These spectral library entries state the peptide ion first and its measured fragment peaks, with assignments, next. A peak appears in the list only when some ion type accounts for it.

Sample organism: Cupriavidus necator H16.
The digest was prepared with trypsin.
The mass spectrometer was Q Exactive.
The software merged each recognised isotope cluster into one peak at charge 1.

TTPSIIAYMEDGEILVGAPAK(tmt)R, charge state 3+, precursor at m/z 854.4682
102.056	11	Imm-E
136.076	45	Imm-Y
157.098	34	int. VG
175.108	18	a(2)
175.120	38	y(1)
185.093	62	b(2)-18
185.129	10	int. IA
199.109	13	int. TP
201.125	14	int. SI
203.104	13	b(2)
227.177	10	int. II
230.171	64	whole tag
235.109	15	int. AY
280.167	78	int. PSI-18
286.141	15	int. TPS
298.177	52	int. PSI
383.267	11	int. ILVG
411.262	14	int. PSII
683.441	20	y(4)-17
700.467	31	y(4)
828.528	100	y(6)
927.592	29	y(7)
1040.675	29	y(8)
1153.766	34	y(9)
1339.826	89	y(11)
1454.859	34	y(12)
1714.932	32	y(14)
1877.995	51	y(15)
1949.040	73	y(16)
Reliability: secure

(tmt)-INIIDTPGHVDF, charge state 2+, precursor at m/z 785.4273
110.072	100	Imm-H
120.082	23	Imm-F
155.082	5	int. PG
201.124	5	int. ID-28
209.140	7	int. HV-28
229.119	5	int. ID
230.171	52	whole tag
237.135	8	int. HV
292.142	9	int. PGH
315.260	10	a(1)
343.255	11	b(1)
457.299	15	b(2)
506.236	6	int. PGHVD
542.389	8	a(3)
570.382	21	b(3)
683.467	13	b(4)
702.885	6	b(11)^2+
798.493	48	b(5)
899.541	30	b(6)
1053.617	35	b(8)
1162.682	22	a(9)
1190.676	8	b(9)
Reliability: secure